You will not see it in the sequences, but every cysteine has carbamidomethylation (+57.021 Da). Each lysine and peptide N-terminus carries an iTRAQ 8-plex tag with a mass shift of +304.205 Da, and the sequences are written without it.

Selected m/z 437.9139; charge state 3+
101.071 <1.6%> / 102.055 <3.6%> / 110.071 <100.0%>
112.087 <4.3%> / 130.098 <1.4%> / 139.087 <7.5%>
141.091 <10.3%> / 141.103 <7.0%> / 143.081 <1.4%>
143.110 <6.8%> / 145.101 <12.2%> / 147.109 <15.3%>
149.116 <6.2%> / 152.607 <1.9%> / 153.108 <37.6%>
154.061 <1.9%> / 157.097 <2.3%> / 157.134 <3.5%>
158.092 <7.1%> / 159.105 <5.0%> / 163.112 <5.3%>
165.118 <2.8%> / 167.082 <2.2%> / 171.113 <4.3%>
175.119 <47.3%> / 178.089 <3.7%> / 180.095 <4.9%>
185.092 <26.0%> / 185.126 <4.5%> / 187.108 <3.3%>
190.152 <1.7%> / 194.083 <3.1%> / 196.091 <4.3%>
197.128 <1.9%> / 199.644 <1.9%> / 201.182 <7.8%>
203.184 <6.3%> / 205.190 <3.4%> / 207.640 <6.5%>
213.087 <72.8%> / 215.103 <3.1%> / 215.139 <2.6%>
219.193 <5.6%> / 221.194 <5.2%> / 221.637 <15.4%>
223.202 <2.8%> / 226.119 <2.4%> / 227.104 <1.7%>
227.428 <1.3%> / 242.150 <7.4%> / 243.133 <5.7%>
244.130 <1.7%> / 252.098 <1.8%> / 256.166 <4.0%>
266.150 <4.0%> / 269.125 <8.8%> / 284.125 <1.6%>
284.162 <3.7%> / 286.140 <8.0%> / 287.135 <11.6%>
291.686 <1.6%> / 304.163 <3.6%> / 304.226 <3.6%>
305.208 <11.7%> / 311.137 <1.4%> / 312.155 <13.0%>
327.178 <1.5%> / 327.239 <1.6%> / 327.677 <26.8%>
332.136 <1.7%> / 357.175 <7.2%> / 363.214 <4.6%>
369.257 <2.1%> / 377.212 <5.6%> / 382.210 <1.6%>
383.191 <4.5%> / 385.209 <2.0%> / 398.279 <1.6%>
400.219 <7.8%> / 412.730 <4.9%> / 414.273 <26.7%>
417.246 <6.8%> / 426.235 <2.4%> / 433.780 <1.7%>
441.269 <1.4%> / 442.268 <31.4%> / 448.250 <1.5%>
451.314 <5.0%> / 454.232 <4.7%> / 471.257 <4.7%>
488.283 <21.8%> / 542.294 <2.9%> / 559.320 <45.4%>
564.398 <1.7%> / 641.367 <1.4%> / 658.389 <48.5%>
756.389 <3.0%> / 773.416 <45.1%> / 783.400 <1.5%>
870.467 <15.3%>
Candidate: HPDVAALER
Probability: 0.99
Molecular formula: C50[13C]7H94N17[15N]O17 | Theoretical neutral mass: 1310.7250 Da | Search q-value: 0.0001 | Precursor neutral mass: 1310.720 Da
Peak labels: imm H 110.07 | PD internal 213.09 | y6 658.39 | y1 175.12 | y5 559.32 | y7 773.42 | b1 442.27 | b3^2 327.68 | a1 414.27 | PD-CO internal 185.09 | y4 488.28 | b1^2 221.64 | y8 870.47 | PDV internal 312.16 | y2-NH3 287.14 | DVA internal 286.14 | y3-NH3 400.22 | VAA internal 242.15 | DVAA internal 357.18 | y1-NH3 158.09 | y3 417.25 | LE internal 243.13 | b4^2 377.21 | b5^2 412.73 | y4-NH3 471.26 | PDVAA internal 454.23 | PDVA internal 383.19 | VA internal 171.11 | imm R-NH3 112.09 | AAL internal 256.17 | y2 304.16 | imm E 102.06 | DV-CO internal 187.11 | DV internal 215.10 | y7-NH3 756.39 | y5-NH3 542.29 | LE-CO internal 215.14 | AALE internal 385.21 | b6^2 448.25 | y6-NH3 641.37 | AA internal 143.08

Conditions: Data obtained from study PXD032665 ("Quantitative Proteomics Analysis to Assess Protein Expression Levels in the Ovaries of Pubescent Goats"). Taxon: Capra hircus. Proteins were subjected to digestion with trypsin. MS used: Q Exactive HF.